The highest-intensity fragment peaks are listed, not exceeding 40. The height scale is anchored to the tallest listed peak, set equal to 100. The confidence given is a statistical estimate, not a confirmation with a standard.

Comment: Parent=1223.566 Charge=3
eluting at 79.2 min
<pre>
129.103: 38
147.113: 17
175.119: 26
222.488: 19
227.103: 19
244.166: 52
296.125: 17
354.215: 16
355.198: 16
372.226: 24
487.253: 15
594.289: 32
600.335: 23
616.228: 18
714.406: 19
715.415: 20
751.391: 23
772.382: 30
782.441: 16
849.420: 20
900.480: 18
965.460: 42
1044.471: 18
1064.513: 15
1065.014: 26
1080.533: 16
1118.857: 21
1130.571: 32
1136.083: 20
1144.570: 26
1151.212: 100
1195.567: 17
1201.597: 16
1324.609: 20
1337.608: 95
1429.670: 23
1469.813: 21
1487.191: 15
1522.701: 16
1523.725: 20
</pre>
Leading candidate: ESPPPSTNPFLEDEPTPEMEELATEKGDLDQPK via the M+1 peak
Posterior probability: 75%
Other candidates: ESPPPSTN[+0.9840]PFLEDEPTPEMEELATEKGDLDQPK (10%)
Deamidation and a 13C precursor both add about 1 Da.
Protein match: Vacuolar protein sorting-associated protein 53 homolog (VPS53, Q5VIR6); Position in protein: 376-408
Ion assignments, assuming the first: 1151.212 -> y31(3+); 244.166 -> y2; 965.460 -> y17(2+); 129.103 -> y1-H2O; 1130.571 -> y10; 594.289 -> internal PPPSTN; 772.382 -> y7; 1065.014 -> y19(2+)+i; 372.226 -> y3; 1429.670 -> y25(2+); 600.335 -> y5; 1118.857 -> y30(3+); 616.228 -> internal PEMEE; 900.480 -> y8; 147.113 -> y1; 296.125 -> b3-H2O; 354.215 -> y3-H2O; 355.198 -> y3-NH3; 487.253 -> y4; 1064.513 -> y19(2+)

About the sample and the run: Sample source (organism): Homo sapiens. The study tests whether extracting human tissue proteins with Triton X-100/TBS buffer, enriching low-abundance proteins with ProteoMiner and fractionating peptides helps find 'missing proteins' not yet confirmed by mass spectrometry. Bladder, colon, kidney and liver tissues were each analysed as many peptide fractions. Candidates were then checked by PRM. Peptide fragmentation: HCD.